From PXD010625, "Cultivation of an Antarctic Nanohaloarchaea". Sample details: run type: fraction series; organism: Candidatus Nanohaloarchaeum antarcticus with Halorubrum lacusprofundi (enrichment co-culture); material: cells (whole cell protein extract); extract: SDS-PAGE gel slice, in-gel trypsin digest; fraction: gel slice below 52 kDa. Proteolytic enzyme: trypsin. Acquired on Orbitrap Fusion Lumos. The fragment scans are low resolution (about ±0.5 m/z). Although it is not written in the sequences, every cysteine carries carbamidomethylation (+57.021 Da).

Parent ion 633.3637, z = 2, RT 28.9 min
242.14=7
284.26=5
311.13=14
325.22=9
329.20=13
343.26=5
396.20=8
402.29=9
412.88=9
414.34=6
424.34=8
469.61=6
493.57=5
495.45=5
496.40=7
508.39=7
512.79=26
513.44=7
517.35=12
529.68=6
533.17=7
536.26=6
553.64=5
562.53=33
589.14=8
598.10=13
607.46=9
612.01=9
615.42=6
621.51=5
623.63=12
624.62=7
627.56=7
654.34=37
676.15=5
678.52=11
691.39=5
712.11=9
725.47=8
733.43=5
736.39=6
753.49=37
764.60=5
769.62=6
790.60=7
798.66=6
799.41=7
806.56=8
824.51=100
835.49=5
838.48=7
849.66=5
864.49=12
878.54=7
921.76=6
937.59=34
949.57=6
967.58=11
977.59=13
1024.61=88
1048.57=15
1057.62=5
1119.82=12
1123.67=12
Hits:
1) AAVSIAVHDLAAK (prob. 0.99)
PTMs: none | Molecular formula: C56H96N16O17 | Matched intensity: 65% | Bonds covered: 11 of 12 | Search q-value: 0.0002
Ion assignments: y4 402.29, y5 517.35, y6 654.34, y7 753.49, y8 824.51, y8²⁺ 412.88, y9 937.59, y10 1024.61, y10²⁺ 512.79, y11 1123.67, y11²⁺ 562.53, y12²⁺ 598.10, b3 242.14, b4 329.20, b9 864.49, b10 977.59, b11 1048.57, y7-NH3 736.39, y8-H2O 806.56, b4-H2O 311.13, b5-H2O 424.34, b6-H2O 495.45, a5 414.34, a10 949.57